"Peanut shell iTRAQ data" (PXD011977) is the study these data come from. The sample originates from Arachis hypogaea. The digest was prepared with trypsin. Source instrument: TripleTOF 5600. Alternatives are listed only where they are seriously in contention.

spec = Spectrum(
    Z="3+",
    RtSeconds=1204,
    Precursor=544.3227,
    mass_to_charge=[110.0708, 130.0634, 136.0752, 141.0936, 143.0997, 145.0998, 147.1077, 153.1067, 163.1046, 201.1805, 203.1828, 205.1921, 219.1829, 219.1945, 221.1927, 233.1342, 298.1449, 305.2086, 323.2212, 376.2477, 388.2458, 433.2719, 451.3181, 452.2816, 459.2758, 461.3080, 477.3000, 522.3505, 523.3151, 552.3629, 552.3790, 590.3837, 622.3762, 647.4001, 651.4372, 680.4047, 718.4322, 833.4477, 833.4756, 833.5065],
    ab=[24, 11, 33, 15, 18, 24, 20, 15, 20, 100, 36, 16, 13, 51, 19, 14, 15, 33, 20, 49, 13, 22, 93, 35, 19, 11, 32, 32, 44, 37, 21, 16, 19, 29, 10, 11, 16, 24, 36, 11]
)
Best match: (+304.21)-ATIGADFVTK(+304.21) (confident)
Modifications: an iTRAQ 8-plex tag on the N-terminus and an iTRAQ 8-plex tag on K10
Precursor mass error: -5.4 ppm
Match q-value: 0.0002
Precursor neutral mass: 1629.946 Da
Marked peaks: {"451.3181": "y1", "376.2477": "b1", "552.3629": "y2", "833.4756": "b6", "477.3000": "b2", "647.4001": "b4", "718.4322": "b5", "590.3837": "b3", "651.4372": "y3"}